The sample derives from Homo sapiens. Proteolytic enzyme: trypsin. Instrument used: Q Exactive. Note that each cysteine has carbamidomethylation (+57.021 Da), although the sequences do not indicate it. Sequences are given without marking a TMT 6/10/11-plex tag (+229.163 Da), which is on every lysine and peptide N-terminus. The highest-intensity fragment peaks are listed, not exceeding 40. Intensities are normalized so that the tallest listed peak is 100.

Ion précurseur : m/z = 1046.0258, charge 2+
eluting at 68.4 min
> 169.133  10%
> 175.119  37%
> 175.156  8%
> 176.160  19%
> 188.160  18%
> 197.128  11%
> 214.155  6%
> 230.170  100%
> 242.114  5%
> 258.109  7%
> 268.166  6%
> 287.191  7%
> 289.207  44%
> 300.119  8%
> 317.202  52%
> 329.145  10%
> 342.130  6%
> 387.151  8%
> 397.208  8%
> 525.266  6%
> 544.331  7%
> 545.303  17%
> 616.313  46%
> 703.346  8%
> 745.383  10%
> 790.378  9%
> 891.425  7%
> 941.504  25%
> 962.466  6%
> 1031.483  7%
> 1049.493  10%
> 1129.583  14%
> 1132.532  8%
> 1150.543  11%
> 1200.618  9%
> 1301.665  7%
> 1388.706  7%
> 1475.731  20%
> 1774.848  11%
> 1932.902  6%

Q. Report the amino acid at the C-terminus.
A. Arginine (R)

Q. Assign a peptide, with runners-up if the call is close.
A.
#1 SPSDSSTASTPVAEQIER, 99%

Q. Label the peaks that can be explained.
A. {"int PV-CO": 169.133, "y1+": 175.119, "int PV": 197.128, "whole tag": 230.170, "int EQ": 258.109, "int PVA": 268.166, "a1+": 289.207, "int PSD": 300.119, "b1+": 317.202, "int AEQ": 329.145, "int PSDS": 387.151, "int PVAE": 397.208, "int PVAEQ": 525.266, "y4+": 545.303, "b4+": 616.313, "b5+": 703.346, "y6+": 745.383, "b6+": 790.378, "b7+": 891.425, "y8+": 941.504, "b8+": 962.466, "b9-H2O+": 1031.483, "b9+": 1049.493, "y10+": 1129.583, "b10-H2O+": 1132.532, "b10+": 1150.543, "y11+": 1200.618, "y12+": 1301.665, "y13+": 1388.706, "y14+": 1475.731, "y17+": 1774.848}

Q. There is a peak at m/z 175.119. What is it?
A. The annotation at m/z 175.119 is y1+, which stands for the last residue (R), charge 1+.